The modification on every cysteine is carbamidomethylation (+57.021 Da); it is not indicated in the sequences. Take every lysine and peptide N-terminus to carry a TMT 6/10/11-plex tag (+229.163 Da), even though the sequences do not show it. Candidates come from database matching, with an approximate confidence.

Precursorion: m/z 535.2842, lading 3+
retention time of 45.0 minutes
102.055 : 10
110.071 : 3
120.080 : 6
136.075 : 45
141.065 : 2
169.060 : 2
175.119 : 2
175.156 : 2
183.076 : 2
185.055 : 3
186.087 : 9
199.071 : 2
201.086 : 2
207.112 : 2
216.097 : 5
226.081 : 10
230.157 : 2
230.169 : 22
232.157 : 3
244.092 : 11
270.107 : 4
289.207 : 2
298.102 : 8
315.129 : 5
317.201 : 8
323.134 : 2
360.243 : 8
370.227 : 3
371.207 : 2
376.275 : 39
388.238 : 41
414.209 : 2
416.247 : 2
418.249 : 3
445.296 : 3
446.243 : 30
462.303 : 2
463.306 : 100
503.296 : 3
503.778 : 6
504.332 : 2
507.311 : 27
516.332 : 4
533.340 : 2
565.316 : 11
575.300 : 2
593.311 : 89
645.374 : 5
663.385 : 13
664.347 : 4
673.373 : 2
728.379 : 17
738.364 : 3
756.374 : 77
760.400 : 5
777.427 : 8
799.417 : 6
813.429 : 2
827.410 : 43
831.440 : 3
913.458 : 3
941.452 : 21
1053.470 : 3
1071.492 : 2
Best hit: SEFYANEASK (high, 99%)
PTMs: only the fixed ones
Error: +0.8 ppm
Intensity explained: 82%
Bonds covered: 8 of 9
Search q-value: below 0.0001
Organism: Felis catus
Stretches of unproven order: E7-A8
What each peak is: {"immonium E": 102.055, "immonium F": 120.080, "immonium Y": 136.075, "internal EA-H2O": 183.076, "internal AN": 186.087, "internal EA": 201.086, "internal NE-CO": 216.097, "internal NE-H2O": 226.081, "whole tag": 230.169, "y2 2+": 232.157, "internal NE": 244.092, "a1": 289.207, "internal ANE": 315.129, "b1": 317.201, "y1": 376.275, "a2": 418.249, "y2-H2O": 445.296, "b2": 446.243, "y2": 463.306, "y3-H2O": 516.332, "a3": 565.316, "b3-H2O": 575.300, "b3": 593.311, "y4-H2O": 645.374, "y4": 663.385, "a4": 728.379, "b4-H2O": 738.364, "b4": 756.374, "y5-NH3": 760.400, "y5": 777.427, "a5": 799.417, "b5": 827.410, "y6-NH3": 831.440, "a6": 913.458, "b6": 941.452, "b7-NH3": 1053.470}

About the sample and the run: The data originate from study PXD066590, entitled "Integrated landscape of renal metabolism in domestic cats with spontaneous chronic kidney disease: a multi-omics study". The sample was prepared from Felis catus. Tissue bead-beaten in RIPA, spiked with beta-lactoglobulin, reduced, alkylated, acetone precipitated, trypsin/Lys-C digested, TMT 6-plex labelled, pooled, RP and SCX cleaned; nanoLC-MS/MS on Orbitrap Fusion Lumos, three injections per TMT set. Experimental condition: material: kidney cortex. Digestion: trypsin. The peptides were measured on Orbitrap Fusion Lumos.